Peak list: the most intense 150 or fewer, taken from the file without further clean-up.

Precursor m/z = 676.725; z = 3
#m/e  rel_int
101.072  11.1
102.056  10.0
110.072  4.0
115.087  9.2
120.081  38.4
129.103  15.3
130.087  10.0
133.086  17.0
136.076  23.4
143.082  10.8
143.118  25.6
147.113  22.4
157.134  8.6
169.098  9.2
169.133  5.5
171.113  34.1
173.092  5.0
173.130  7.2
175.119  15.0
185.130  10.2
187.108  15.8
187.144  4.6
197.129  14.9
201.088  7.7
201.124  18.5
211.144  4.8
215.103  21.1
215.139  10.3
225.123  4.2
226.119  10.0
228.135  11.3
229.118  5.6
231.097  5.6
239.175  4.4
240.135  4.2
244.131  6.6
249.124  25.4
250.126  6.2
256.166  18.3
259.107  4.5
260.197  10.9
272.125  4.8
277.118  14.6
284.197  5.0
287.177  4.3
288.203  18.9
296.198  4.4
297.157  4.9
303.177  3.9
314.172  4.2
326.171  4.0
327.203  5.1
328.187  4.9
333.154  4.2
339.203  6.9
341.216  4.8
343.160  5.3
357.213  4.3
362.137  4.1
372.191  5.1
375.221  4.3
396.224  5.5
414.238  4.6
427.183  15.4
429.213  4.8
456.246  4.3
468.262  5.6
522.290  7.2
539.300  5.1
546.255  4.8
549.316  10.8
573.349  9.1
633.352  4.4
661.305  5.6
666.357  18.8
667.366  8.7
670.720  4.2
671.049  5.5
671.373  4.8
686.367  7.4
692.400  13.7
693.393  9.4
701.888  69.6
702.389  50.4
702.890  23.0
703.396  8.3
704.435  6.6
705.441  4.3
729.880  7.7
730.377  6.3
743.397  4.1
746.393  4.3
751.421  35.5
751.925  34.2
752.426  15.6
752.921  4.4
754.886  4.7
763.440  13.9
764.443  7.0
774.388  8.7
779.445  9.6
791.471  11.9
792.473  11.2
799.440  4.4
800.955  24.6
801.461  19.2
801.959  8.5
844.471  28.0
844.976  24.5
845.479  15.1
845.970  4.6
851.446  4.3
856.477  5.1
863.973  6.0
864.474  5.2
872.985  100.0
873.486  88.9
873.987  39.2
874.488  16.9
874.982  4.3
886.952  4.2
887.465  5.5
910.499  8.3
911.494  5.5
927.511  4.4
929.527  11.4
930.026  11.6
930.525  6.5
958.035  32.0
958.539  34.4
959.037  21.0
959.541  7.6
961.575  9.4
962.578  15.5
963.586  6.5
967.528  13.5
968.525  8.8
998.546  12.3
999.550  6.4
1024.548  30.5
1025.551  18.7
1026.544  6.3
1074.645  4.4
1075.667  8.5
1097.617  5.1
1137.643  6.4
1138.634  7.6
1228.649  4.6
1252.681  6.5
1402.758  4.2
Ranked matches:
* LGLGSVVPVEYLLDRELR	99%
Chemical formula: C92H154N24O27
Backbone bonds with an ion: 11 of 17
Order taken from the database: P8-E10, Y11-D14, R15-E16
Fragment assignments: 102.06 E immonium; 136.08 Y immonium; 143.12 a2; 171.11 b2; 175.12 y1; 226.12 int(GSV-H2O); 228.14 int(GLG); 244.13 int(GSV); 284.20 b3; 287.18 y4 2+; 288.20 y2; 296.20 int(VVP); 326.17 int(PVE); 341.22 b4; 357.21 int(LGSV); 539.30 y8 2+; 573.35 y4; 670.72 precursor-H2O 3+; 671.05 precursor-H2O 3+ iso1; 701.89 y11 2+; 702.39 y11 2+ iso1; 702.89 y11 2+ iso2; 703.40 y11 2+ iso3; 751.42 y12 2+; 751.93 y12 2+ iso1; 752.43 y12 2+ iso2; 752.92 y12 2+ iso3; 800.96 y13 2+; 801.46 y13 2+ iso1; 801.96 y13 2+ iso2; 844.47 y14 2+; 844.98 y14 2+ iso1; 845.48 y14 2+ iso2; 863.97 y15-H2O 2+; 864.47 y15-H2O 2+ iso1; 872.99 y15 2+; 873.49 y15 2+ iso1; 873.99 y15 2+ iso2; 874.49 y15 2+ iso3; 927.51 b17 2+; 929.53 y16 2+; 930.03 y16 2+ iso1; 930.53 y16 2+ iso2; 958.04 y17 2+; 958.54 y17 2+ iso1; 959.04 y17 2+ iso2; 959.54 y17 2+ iso3; 1402.76 y11

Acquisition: The sample was taken from Homo sapiens. The sample: material: cell line; strain: TOV112D. Digestion protease: trypsin. The peptide ions were fragmented by HCD.